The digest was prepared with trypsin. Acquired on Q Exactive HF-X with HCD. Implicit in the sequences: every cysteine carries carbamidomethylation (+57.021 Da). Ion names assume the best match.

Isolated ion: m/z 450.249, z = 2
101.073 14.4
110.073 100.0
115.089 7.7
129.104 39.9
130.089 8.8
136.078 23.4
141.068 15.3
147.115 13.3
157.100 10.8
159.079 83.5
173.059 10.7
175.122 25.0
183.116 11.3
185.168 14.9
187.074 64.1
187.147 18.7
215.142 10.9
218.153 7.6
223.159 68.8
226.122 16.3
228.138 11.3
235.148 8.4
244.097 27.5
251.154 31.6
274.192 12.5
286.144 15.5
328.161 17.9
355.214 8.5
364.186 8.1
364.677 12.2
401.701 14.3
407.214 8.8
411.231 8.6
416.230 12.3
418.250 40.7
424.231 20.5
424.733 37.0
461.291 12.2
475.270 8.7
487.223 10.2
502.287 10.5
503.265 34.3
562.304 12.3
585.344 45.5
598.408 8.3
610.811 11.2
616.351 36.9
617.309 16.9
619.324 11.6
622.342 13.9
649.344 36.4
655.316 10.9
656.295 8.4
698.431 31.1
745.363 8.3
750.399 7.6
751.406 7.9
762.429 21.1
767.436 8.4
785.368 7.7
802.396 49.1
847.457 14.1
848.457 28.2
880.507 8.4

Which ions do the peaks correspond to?
175.122 = y1, 274.192 = y2, 649.344 = y5, 762.429 = y6, 251.154 = b2, 502.287 = y4-H2O, 585.344 = y5-CH4SO, 698.431 = y6-CH4SO, 562.304 = b5-CH4SO, 223.159 = a2, 418.250 = p-CH4SO 2+, 110.073 = H immonium

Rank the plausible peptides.
HIEVM[+15.9949]VR
Confidence in the match: 0.98

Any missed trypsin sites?
No missed cleavages.

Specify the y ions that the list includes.
y1, y2, y5 and y6.

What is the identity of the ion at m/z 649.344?
m/z 649.344 is identified as y5, representing the last 5 residues (EVMVR), charge 1+.